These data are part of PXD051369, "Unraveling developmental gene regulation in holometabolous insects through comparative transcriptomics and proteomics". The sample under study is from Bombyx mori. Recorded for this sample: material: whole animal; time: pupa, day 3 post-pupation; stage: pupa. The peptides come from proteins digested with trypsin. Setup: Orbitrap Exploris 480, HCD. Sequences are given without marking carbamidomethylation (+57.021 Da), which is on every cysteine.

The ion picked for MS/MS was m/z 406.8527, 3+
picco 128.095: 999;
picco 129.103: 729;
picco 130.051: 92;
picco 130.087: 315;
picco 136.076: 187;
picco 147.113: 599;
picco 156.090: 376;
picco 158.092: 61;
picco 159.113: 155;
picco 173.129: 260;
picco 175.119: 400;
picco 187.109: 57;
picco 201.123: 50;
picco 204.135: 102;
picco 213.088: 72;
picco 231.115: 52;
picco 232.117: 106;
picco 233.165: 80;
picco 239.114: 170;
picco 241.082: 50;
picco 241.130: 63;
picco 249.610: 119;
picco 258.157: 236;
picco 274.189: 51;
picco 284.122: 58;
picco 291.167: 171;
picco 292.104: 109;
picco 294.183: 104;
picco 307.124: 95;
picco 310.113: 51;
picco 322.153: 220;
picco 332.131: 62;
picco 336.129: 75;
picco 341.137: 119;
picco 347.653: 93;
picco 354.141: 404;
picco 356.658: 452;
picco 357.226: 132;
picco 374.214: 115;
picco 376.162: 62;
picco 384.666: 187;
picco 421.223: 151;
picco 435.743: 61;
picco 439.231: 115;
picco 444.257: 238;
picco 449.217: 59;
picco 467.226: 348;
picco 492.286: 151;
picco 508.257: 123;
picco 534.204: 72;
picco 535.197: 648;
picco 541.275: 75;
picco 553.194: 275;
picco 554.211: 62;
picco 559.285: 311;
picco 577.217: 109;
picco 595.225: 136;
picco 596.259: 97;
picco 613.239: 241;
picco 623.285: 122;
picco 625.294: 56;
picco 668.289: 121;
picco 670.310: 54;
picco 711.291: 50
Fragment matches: {"175.119": "y1 +R", "322.153": "y2 +M[+15.9949]", "421.223": "y3 +V", "508.257": "y4 +S", "623.285": "y5 +D", "239.114": "b2 +HT", "354.141": "b3 +D", "467.226": "b4 +L", "711.291": "b6 +ED", "158.092": "y1-NH3", "258.157": "y2-CH4SO", "357.226": "y3-CH4SO", "444.257": "y4-CH4SO", "559.285": "y5-CH4SO", "336.129": "b3-H2O", "449.217": "b4-H2O", "439.231": "a4"}
Plausible peptides:
* HTDLEDSVM[+15.9949]R (99%)
Chemical formula: C48H79N15O20S
Monoisotopic mass: 1217.5347 Da
Error: +1.3 ppm
Cleavages seen: 8 of 9
Protein match: Tetraspanin (693101, Q2F5V7)
Order taken from the database: H1-T2